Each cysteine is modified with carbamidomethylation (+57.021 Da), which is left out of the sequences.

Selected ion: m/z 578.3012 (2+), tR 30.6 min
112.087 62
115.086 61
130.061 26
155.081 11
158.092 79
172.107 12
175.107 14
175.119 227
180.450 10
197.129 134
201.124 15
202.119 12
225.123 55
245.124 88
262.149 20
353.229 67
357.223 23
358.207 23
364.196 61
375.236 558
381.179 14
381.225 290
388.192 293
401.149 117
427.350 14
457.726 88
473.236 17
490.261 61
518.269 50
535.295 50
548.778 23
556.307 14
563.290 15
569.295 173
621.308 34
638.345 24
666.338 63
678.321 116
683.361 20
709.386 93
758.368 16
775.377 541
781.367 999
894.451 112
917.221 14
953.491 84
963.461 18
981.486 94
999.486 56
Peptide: (pyro)-QLRPGMDLSR
How sure: 99%
Molecular formula: C48H82N16O15S
Share of listed intensity explained: 91%
Protein match: Oxysterol-binding protein-related protein 5 (OSBPL5, Q9H0X9)
Organism: Homo sapiens
Residues whose order the peaks leave open: Q1-L2
Ion assignments: 112.087 immonium R-NH3 | 155.081 int(PG) | 158.092 y1-NH3 | 175.119 y1 | 197.129 a2 | 201.124 int(LS) | 225.123 b2 | 245.124 y2-NH3 | 262.149 y2 | 353.229 a3 | 357.223 y3-H2O | 358.207 y3-NH3 | 364.196 b3-NH3 | 375.236 y3 | 381.225 b3 | 388.192 y7++ | 401.149 int(PGMD) | 457.726 y8-NH3++ | 473.236 y4-NH3 | 490.261 y4 | 518.269 b5-NH3 | 535.295 b5 | 569.295 precursor-H2O++ | 621.308 y5 | 638.345 a6 | 666.338 b6 | 678.321 y6 | 775.377 y7 | 781.367 b7 | 894.451 b8 | 953.491 a9 | 981.486 b9

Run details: In terms of species, the sample is from Homo sapiens. Digest: trypsin. Fragmentation | HCD.